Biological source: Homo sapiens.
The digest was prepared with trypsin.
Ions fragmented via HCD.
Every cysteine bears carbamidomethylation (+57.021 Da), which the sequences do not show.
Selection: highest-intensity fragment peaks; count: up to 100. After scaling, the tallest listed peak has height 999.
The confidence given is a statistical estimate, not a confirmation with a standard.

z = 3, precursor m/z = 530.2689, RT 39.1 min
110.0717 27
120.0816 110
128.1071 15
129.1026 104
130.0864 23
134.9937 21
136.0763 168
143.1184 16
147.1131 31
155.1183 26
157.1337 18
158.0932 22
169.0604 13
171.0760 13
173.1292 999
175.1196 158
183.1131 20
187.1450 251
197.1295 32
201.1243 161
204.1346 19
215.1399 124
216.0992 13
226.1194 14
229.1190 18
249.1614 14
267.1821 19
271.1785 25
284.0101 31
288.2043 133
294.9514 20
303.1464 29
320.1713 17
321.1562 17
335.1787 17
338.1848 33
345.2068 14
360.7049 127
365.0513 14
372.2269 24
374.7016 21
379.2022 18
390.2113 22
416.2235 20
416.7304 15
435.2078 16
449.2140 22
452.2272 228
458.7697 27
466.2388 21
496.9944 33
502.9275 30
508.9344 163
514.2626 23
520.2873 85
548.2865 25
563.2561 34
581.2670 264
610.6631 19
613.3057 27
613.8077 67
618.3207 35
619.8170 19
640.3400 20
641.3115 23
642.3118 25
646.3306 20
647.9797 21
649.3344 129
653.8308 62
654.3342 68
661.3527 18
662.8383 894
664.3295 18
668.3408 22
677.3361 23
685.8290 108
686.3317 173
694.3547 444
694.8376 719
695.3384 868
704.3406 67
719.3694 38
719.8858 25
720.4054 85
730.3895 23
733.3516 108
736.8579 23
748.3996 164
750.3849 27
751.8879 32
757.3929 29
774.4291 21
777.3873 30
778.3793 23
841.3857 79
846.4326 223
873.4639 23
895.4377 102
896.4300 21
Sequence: SLYREVM(ox)LENYR 0.99
Monoisotopic mass: 1587.7715 Da; Error: +8.4 ppm; Matched intensity: 70%; Bond coverage: 10 of 11; Source protein: Neurotrophin receptor-interacting factor homolog (ZNF274, Q96GC6); Measured neutral mass: 1587.785 Da; Residues the ladder does not order: S1-L2
Identified fragments: 175.12 (y1+ +R) | 338.18 (y2+ +Y) | 452.23 (y3+ +N) | 581.27 (y4+ +E) | 694.35 (y5+ +L) | 841.39 (y6+ +M(ox)) | 613.31 (y9++ +REV) | 694.84 (y10++ +Y) | 201.12 (b2+ +SL) | 520.29 (b4+ +YR) | 649.33 (b5+ +E) | 748.40 (b6+ +V) | 374.70 (b6++) | 895.44 (b7+ +M(ox)) | 158.09 (y1-NH3+) | 320.17 (y2-H2O+) | 321.16 (y2-NH3+) | 563.26 (y4-H2O+) | 777.39 (y6-CH4SO+) | 662.84 (y10-CH4SO++) | 685.83 (y10-H2O++) | 686.33 (y10-NH3++) | 183.11 (b2-H2O+) | 730.39 (b6-H2O+) | 173.13 (a2+) | 720.41 (a6+) | 508.93 (precursor-CH4SO+++) | 229.12 (int. EV) | 449.21 (int. YRE) | 548.29 (int. YREV) | 136.08 (imm Y) | 695.34 (y10++ iso1)